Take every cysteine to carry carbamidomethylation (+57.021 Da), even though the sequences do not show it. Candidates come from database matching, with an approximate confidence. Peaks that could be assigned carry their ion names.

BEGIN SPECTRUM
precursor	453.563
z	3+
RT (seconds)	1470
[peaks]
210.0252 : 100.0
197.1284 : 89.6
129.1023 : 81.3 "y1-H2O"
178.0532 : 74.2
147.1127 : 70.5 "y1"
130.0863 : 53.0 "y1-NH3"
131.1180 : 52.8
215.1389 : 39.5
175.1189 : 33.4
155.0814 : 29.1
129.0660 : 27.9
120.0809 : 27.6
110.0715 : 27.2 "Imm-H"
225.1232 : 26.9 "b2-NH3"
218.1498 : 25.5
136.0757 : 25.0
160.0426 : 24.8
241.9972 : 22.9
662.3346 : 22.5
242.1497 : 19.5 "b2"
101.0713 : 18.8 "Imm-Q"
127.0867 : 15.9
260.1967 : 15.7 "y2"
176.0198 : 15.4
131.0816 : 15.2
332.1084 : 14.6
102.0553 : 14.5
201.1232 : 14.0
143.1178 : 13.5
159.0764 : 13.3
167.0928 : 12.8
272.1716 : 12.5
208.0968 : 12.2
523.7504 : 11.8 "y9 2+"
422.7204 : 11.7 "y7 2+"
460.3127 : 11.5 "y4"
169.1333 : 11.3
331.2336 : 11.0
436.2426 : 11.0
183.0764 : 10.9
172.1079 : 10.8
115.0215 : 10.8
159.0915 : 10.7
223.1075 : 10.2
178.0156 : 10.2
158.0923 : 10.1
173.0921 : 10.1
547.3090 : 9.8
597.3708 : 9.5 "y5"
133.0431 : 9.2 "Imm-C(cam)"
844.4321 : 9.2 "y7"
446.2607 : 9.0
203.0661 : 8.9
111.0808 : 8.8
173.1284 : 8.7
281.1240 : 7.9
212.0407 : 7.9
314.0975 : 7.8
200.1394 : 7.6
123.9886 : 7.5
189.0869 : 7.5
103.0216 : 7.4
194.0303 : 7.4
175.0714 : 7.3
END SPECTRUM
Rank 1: LQASDSCHSLLK (prob. 99%)
Chemical formula: C56H95N17O20S
Calculated monoisotopic mass: 1357.6660 Da
Intensity explained: 28%
Backbone bonds with an ion: 7 of 11
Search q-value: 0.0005
Residues whose order the peaks leave open: L1-Q2, S4-D5, S6-C7, S9-L10

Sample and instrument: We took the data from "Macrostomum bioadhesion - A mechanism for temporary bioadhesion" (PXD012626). The specimen is from Macrostomum lignano. The sample: strain: DV1; material: adhesive footprints. Digestion of the proteins employed trypsin. The instrument in this experiment was Q Exactive; ions were fragmented by HCD.